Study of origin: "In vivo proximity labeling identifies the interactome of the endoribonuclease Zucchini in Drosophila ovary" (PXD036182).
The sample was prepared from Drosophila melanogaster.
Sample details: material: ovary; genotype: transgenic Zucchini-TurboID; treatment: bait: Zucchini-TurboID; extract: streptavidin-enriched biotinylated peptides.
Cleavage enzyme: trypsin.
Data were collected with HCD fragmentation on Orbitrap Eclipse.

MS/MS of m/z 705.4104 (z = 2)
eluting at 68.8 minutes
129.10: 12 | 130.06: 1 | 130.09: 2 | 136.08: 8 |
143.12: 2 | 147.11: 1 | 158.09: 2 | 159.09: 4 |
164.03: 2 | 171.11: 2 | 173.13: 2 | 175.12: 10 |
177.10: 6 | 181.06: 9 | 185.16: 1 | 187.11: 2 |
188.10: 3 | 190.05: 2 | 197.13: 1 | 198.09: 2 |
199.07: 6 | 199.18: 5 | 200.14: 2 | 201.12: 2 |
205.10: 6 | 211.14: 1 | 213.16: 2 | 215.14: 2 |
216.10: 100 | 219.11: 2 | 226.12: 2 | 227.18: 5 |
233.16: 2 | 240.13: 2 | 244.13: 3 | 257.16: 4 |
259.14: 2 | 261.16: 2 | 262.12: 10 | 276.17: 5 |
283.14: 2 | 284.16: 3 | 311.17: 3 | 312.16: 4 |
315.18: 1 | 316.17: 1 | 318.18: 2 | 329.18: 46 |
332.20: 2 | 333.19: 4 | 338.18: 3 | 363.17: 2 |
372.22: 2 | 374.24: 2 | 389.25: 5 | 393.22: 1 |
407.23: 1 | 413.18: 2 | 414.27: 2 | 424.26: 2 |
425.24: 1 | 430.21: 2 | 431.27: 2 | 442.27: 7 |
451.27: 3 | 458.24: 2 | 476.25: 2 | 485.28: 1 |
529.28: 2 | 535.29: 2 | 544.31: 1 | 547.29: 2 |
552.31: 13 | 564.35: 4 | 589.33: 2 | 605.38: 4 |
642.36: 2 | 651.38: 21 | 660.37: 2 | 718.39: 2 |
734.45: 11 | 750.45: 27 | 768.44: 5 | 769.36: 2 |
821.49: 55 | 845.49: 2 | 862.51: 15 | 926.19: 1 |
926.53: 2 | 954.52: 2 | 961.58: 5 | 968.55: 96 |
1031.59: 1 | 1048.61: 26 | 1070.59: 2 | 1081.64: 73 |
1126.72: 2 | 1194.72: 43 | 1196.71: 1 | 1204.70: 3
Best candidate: SQILFAVVYLTR
Confidence: secure
Alternative assignments: none found
PTMs: none | Theoretical neutral mass: 1408.8078 Da | Explained intensity: 74% | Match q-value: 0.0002 | Organism: Drosophila melanogaster | Precursor neutral mass: 1408.806 Da | Order not fixed by the main ion series: S1-Q2
Labelled peaks: 136.08 [Imm-Y], 143.12 [internal AV-CO], 158.09 [y1-NH3], 171.11 [internal AV], 175.12 [y1], 188.10 [a2], 197.13 [internal LT-H2O], 198.09 [b2-H2O], 199.07 [b2-NH3], 199.18 [internal IL-CO], 215.14 [internal LT], 216.10 [b2], 219.11 [internal FA], 227.18 [internal IL], 233.16 [internal LF-CO], 259.14 [y2-NH3], 261.16 [internal LF], 276.17 [y2], 311.17 [b3-H2O], 312.16 [b3-NH3], 318.18 [internal FAV], 329.18 [b3], 332.20 [internal LFA], 372.22 [y3-NH3], 374.24 [internal ILF], 389.25 [y3], 414.27 [a4], 424.26 [b4-H2O], 425.24 [b4-NH3], 431.27 [internal LFAV], 442.27 [b4], 535.29 [y4-NH3], 552.31 [y4], 589.33 [b5], 642.36 [b6-H2O], 651.38 [y5], 660.37 [b6], 750.45 [y6], 821.49 [y7], 968.55 [y8], 1081.64 [y9], 1194.72 [y10]
Another precursor seems to contribute: GFGVSVQGIIIYR, charge 2, m/z 704.90; its peaks: 205.10 [b2], 262.12 [b3], 338.18 [y2], 451.27 [y3], 547.29 [b6], 564.35 [y4], 734.45 [y6], 862.51 [y7], 961.58 [y8], 1048.61 [y9], 1204.70 [y11]